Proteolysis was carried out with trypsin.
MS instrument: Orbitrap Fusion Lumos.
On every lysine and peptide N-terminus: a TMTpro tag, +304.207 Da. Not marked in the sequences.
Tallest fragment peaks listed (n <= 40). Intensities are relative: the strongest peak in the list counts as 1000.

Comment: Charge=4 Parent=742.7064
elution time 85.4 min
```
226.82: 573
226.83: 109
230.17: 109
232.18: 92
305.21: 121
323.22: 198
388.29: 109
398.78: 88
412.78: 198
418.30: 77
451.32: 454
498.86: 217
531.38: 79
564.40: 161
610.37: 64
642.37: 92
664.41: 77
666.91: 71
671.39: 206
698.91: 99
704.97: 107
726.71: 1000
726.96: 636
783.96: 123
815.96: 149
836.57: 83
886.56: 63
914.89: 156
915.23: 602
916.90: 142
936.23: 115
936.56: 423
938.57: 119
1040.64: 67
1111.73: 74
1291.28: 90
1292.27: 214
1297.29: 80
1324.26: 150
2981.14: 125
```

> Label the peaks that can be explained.
y1 +K	451.32
y2 +I	564.40
y3²⁺ +K	498.86
y4 +D	1111.73
y7²⁺ +ALL	704.97
y10²⁺ +SLY	886.56
b2²⁺ +SK	412.78
b6²⁺	642.37
b7²⁺ +L	698.91
b9²⁺ +YA	815.96
prec-CH4SO⁴⁺	726.71
intact tag	305.21
prec-CH4SO⁴⁺+i	726.96

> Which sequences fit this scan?
SKPM(ox)QSLYALLDKIK, very strong

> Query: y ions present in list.
y1, y2, y3, y4, y7 and y10.

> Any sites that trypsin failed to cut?
Total missed: 1 (after K13).

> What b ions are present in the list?
b2, b6, b7 and b9.